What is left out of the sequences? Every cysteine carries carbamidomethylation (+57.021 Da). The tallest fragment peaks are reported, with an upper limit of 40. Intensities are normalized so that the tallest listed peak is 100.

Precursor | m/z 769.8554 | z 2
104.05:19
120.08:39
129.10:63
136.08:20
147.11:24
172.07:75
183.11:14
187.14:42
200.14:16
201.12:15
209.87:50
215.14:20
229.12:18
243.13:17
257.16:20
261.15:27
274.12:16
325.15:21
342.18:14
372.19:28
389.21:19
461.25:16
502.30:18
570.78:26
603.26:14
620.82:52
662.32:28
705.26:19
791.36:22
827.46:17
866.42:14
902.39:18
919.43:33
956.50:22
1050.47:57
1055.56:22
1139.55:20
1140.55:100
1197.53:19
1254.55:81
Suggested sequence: GNIGFMQECLQNK
Match confidence: 99%
Mods: only the fixed ones
Monoisotopic mass: 1537.7017 Da
Protein match: Osteoclast-stimulating factor 1 (LOC116295876, A0A6P8I444)
Order taken from the database: G1-N2
Assignments: imm(M) at 104.05, imm(F) at 120.08, y1-H2O at 129.10, y1 at 147.11, b2 at 172.07, a3 at 257.16, y2 at 261.15, internal-CL at 274.12, b4-NH3 at 325.15, b4 at 342.18, y3-NH3 at 372.19, y3 at 389.21, y4 at 502.30, b6-NH3 at 603.26, y5 at 662.32, y6 at 791.36, y7-NH3 at 902.39, y7 at 919.43, y8 at 1050.47, y9 at 1197.53, y10 at 1254.55

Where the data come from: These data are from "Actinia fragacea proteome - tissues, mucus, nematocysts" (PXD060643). Material from Actinia fragacea was analysed. Recorded for this sample: extract: SDT buffer protein extract, trypsin digest. Digest: trypsin. Instrument | Q Exactive HF.